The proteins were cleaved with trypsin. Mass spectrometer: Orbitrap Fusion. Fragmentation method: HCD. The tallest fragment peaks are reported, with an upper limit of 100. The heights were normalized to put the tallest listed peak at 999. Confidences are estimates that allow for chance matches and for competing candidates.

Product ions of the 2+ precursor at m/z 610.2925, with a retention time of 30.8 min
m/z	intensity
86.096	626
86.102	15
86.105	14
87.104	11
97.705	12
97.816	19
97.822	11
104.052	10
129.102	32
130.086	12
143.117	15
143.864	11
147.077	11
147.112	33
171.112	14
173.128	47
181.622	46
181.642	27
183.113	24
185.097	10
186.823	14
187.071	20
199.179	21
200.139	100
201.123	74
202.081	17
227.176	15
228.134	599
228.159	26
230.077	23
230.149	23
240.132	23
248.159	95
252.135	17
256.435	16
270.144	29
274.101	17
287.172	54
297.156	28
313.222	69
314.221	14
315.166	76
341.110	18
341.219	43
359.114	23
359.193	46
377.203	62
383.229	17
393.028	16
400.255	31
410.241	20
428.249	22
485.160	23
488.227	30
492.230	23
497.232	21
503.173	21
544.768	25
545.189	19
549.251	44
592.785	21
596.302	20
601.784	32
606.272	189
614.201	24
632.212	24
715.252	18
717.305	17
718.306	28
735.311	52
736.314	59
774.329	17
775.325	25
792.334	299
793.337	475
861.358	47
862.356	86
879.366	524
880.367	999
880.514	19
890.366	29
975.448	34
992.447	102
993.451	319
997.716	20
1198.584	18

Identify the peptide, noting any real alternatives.
GGILSGEGGDETK
ID confidence: secure

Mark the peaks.
147.112 y1; 248.159 y2; 377.203 y3; 492.230 y4; 549.251 y5; 606.272 y6; 735.311 y7; 792.334 y8; 879.366 y9; 992.447 y10; 228.134 b3; 341.219 b4; 428.249 b5; 129.102 y1-H2O; 130.086 y1-NH3; 230.149 y2-H2O; 359.193 y3-H2O; 717.305 y7-H2O; 774.329 y8-H2O; 861.358 y9-H2O; 410.241 b5-H2O; 596.302 b7-H2O; 200.139 a3; 313.222 a4; 400.255 a5; 601.784 precursor-NH3++; 143.117 int GI-CO; 171.112 int GI; 173.128 int LS-CO; 183.113 int LS-H2O; 187.071 int GE; 199.179 int IL-CO; 201.123 int LS; 227.176 int IL; 230.077 int GGD; 274.101 int SGE; 86.096 immonium L/I